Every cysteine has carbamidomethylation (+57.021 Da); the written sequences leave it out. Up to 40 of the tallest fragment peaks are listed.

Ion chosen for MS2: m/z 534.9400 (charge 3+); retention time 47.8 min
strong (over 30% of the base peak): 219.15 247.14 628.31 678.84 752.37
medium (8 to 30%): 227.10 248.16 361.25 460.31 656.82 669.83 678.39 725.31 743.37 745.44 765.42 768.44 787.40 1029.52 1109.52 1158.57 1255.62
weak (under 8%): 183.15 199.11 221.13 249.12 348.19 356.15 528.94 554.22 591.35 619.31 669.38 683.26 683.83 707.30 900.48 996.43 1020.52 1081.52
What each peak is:
y2 +TK 248.16
y3 +L 361.25
y4 +V 460.31
y5 +M 591.35
y6 +S 678.39
y7 +S 765.42
y9 +E(+21.98)I 1029.52
y10 +E 1158.57
y11 +P 1255.62
y11^2 628.31
y12^2 +T 678.84
y13^2 +F 752.37
b2 +VF 247.14
b3 +T 348.19
b6 +PEE(+21.98) 725.31
y11-H2O^2 619.31
y12-H2O^2 669.83
y13-H2O^2 743.37
b6-H2O 707.30
a2 219.15
precursor-H2O^3 528.94
TP internal 199.11
FT-CO internal 221.13
PE internal 227.10
FT internal 249.12
Top hit: VFTPEEISSMVLTK and a sodium ion in place of a proton (+21.982 Da), position not fixed by the fragments
Confidence in the match: 90%
Runners-up: none in contention
From protein: Heat shock protein 70-like protein (CTHT_0007430, G0RYP6)
Residues: 111-124

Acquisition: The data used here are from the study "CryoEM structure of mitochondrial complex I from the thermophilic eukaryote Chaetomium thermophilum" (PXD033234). The sample is from Thermochaetoides thermophila. Mitochondrial complex I was purified from the thermophilic fungus Chaetomium thermophilum for a cryo-EM structure study. A single proteomic run checks the protein composition of the purified complex. Experimental condition: material: purified mitochondrial complex I. Enzyme: trypsin. Fragmentation was carried out by HCD, with Orbitrap Fusion Lumos as the instrument.